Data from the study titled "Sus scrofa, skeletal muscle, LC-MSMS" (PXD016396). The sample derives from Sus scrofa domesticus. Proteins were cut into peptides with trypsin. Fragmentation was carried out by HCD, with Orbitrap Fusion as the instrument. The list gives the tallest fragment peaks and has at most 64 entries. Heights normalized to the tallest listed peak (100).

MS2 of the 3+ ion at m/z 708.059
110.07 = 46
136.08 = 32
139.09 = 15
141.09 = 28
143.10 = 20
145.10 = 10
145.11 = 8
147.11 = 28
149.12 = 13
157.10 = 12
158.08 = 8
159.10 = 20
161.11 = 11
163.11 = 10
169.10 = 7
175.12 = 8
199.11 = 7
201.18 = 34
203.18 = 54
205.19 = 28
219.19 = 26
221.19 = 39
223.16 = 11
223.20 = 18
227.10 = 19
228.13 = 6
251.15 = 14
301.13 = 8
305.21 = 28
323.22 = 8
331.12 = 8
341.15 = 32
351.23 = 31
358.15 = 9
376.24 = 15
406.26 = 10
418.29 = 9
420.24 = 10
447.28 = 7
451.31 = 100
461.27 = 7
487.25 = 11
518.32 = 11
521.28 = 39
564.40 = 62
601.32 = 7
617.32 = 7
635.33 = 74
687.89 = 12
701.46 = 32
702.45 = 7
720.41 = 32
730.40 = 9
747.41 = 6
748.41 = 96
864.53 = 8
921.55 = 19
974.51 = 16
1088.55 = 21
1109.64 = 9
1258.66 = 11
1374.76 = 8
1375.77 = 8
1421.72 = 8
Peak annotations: 451.31 y1 +K[iTRAQ8plex], 564.40 y2 +L, 701.46 y3 +H, 351.23 y3^2, 864.53 y4 +Y, 921.55 y5 +G, 461.27 y5^2, 1374.76 y9, 687.89 y9^2, 406.26 b1 +[iTRAQ8plex]-T, 521.28 b2 +D, 635.33 b3 +N, 748.41 b4 +L, 974.51 b6 +PE, 1088.55 b7 +N, 1258.66 b9 +LG, 1421.72 b10 +Y, 617.32 b3-H2O, 730.40 b4-H2O, 720.41 a4, 199.11 internal PE-CO, 223.16 internal HL-CO, 227.10 internal PE, 228.13 internal NL, 251.15 internal HL, 301.13 internal YH, 341.15 internal PEN, 358.15 internal GYH, 110.07 imm. H, 136.08 imm. Y, 1375.77 y9+i
Ranked matches:
1. [iTRAQ8plex]-TDNLPENLGYHLK[iTRAQ8plex] (prob. 0.99)
Molecular formula: C81[13C]14H152N24[15N]2O28
Explained intensity: 60%
Bonds covered: 11 of 12
Neutral mass: 2121.155 Da